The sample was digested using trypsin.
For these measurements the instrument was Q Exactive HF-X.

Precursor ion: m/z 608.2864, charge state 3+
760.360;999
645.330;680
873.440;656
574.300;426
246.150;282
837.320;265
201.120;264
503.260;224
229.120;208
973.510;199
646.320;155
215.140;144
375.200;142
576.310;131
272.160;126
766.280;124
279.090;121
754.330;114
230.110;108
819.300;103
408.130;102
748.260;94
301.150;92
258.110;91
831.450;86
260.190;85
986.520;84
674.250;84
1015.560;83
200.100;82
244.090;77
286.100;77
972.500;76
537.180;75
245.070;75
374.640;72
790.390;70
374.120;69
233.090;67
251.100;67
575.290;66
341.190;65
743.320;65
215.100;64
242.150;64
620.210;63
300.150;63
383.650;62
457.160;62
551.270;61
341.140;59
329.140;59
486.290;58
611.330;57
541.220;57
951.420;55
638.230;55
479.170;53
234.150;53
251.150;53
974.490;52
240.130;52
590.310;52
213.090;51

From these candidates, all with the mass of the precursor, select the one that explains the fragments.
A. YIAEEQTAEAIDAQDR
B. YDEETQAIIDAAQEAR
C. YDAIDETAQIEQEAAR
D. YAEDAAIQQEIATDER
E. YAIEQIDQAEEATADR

Best fit: B
Tally of matched b and y ions: 0 for A, 11 for B, 1 for C, 1 for D and 0 for E.

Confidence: very high
Peaks accounted for: 760.360 (y7); 645.330 (y6); 873.440 (y8); 574.300 (y5); 837.320 (b7); 503.260 (y4); 229.120 (int(ID)); 375.200 (y3); 766.280 (b6); 819.300 (b7-H2O); 301.150 (int(TQA)); 258.110 (int(QE)); 986.520 (y9); 537.180 (b4); 374.120 (int(DEE)); 251.100 (a2); 743.320 (y7-NH3); 620.210 (b5-H2O); 638.230 (b5)